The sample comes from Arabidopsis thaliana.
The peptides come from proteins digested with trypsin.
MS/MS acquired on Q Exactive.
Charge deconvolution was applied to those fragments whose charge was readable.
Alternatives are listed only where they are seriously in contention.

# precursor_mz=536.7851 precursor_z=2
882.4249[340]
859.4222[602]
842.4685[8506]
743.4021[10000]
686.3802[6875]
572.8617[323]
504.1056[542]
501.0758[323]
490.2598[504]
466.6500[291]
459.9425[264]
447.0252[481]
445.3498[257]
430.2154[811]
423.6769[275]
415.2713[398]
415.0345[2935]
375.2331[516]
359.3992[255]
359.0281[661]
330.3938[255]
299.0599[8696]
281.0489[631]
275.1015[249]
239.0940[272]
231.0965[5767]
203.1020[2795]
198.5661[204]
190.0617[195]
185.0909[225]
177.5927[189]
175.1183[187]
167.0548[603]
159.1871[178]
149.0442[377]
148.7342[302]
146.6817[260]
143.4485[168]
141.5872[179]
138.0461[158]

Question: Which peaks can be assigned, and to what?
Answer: y1+ at 175.12, y3+ at 375.23, y4+ at 490.26, y6+ at 686.38, y7+ at 743.40, y8+ at 842.47, b2+ at 231.10, a2+ at 203.10

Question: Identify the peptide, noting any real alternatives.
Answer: TEVGPVDSLR [very high, 99%]

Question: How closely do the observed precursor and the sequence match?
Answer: We calculate m/z 536.7853, so the error is -0.4 ppm.

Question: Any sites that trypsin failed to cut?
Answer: Missed cleavages: none.

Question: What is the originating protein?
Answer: DExH-box ATP-dependent RNA helicase DExH12 (BRR2A, Q9SYP1), residues 2079 to 2088 (shared; other genes: 3).

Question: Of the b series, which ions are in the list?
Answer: b2.